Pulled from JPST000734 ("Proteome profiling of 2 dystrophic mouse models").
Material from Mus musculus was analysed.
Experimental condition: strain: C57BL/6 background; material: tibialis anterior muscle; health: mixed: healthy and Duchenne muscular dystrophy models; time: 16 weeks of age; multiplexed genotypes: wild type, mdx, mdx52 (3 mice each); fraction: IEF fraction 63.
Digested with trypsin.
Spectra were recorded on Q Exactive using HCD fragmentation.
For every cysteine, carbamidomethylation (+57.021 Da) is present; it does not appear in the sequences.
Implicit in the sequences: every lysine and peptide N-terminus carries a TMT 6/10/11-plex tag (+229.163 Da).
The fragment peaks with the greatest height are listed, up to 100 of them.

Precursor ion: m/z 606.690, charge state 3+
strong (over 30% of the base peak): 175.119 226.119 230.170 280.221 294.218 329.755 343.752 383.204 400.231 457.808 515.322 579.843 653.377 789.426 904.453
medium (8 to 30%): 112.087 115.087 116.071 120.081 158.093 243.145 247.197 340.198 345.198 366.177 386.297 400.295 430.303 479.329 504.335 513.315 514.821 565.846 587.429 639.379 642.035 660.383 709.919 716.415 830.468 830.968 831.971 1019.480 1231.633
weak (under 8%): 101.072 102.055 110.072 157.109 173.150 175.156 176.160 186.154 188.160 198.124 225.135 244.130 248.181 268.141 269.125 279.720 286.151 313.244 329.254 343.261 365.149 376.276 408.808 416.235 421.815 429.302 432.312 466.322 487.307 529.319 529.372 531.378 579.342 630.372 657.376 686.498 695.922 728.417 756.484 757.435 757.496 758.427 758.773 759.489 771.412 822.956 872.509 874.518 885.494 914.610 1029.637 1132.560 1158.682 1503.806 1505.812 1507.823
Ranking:
#1 KVIDDEFLPQR | secure
Molecular formula: C77[13C]8H138N18[15N]2O23 | Theoretical neutral mass: 1817.0453 Da | Explained intensity: 61% | Bonds covered: 9 of 10 | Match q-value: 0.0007 | Protein's organism: Mus musculus
Fragment annotation: {"175.119": "y1", "400.231": "y3", "513.315": "y4", "660.383": "y5", "789.426": "y6", "904.453": "y7", "1019.480": "y8", "1132.560": "y9", "1231.633": "y10", "587.429": "b1", "294.218": "b1^2", "686.498": "b2", "343.752": "b2^2", "400.295": "b3^2", "914.610": "b4", "457.808": "b4^2", "1029.637": "b5", "515.322": "b5^2", "1158.682": "b6", "579.843": "b6^2", "653.377": "b7^2", "709.919": "b8^2", "157.109": "y1-18", "158.093": "y1-17", "286.151": "y2-17", "383.204": "y3-17", "771.412": "y6-18", "198.124": "int PQ-28", "226.119": "int PQ", "101.072": "immonium Q", "102.055": "immonium E", "112.087": "immonium R-17", "120.081": "immonium F", "230.170": "tag ion"}
Probable co-eluting peptide: DALQAVREELKPDQK, 4+, precursor 607.61. Ions: y1 376.276, b2 416.235, y2 504.335, b3 529.319, b4 657.376, y4 716.415, b5 728.417